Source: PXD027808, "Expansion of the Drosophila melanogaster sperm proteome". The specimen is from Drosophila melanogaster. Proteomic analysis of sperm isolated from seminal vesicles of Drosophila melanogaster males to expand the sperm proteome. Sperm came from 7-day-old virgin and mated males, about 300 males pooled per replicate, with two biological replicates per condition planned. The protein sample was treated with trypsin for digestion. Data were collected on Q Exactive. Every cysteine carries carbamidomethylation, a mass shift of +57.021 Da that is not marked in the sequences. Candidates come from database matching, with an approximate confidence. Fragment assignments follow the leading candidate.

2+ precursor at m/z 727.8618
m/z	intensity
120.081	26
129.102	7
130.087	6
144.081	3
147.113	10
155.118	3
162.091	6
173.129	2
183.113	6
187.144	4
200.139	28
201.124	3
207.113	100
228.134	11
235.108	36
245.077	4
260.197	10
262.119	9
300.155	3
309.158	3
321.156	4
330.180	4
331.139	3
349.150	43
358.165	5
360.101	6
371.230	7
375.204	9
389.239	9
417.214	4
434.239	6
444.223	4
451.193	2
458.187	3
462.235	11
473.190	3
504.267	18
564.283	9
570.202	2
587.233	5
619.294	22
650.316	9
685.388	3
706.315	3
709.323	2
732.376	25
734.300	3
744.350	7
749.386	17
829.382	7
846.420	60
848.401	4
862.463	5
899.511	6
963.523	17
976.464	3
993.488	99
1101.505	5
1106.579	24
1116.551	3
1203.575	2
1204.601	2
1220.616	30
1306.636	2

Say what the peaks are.
147.113 y(1), 260.197 y(2), 389.239 y(3), 504.267 y(4), 619.294 y(5), 732.376 y(6), 846.420 y(7), 993.488 y(8), 1106.579 y(9), 1220.616 y(10), 235.108 b(2), 349.150 b(3), 462.235 b(4), 129.102 y(1)-H2O, 130.087 y(1)-NH3, 371.230 y(3)-H2O, 976.464 y(8)-NH3, 331.139 b(3)-H2O, 444.223 b(4)-H2O, 706.315 b(6)-NH3, 207.113 a(2), 321.156 a(3), 434.239 a(4), 200.139 internal NL-CO, 228.134 internal NL, 245.077 internal DE, 262.119 internal FN, 360.101 internal DDE, 375.204 internal FNL, 458.187 internal NLDD, 473.190 internal LDDE, 120.081 imm(F)

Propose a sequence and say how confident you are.
SFNLFNLDDELK
Probability correct: 99%